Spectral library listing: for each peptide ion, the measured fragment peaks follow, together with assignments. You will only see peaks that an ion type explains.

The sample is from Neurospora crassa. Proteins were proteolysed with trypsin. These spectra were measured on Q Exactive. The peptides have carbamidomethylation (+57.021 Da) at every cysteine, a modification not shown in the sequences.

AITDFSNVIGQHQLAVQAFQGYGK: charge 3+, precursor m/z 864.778
101.071	3	immonium Q
110.072	8	immonium H
120.081	26	immonium F
129.103	9	y1-H2O
130.087	6	y1-NH3
136.076	6	immonium Y
147.113	8	y1
157.134	100	a2
185.129	37	b2
186.123	8	y2-H2O
189.087	4	int TD-CO
202.082	7	int SN
204.135	15	y2
214.119	3	int NV
215.139	3	int IT
217.082	10	int TD
235.108	6	int FS
263.104	3	int DF
266.126	6	int QH
276.134	4	int FQ
286.176	4	b3
299.172	4	int IGQ
301.151	7	int SNV
323.147	4	int GQH
349.152	4	int FSN
364.151	6	int TDF
367.199	15	y3
424.221	22	y4
451.205	5	int GQHQ
535.250	10	y5-NH3
552.276	7	y5
699.349	10	y6
723.874	4	y13^2
770.386	11	y7
816.407	3	y15^2
881.417	7	y8-NH3
898.445	9	y8
997.508	9	y9
1068.546	10	y10
1181.629	9	y11
1292.652	4	y12-NH3
1309.677	4	y12
1631.799	3	y15
How sure: 99%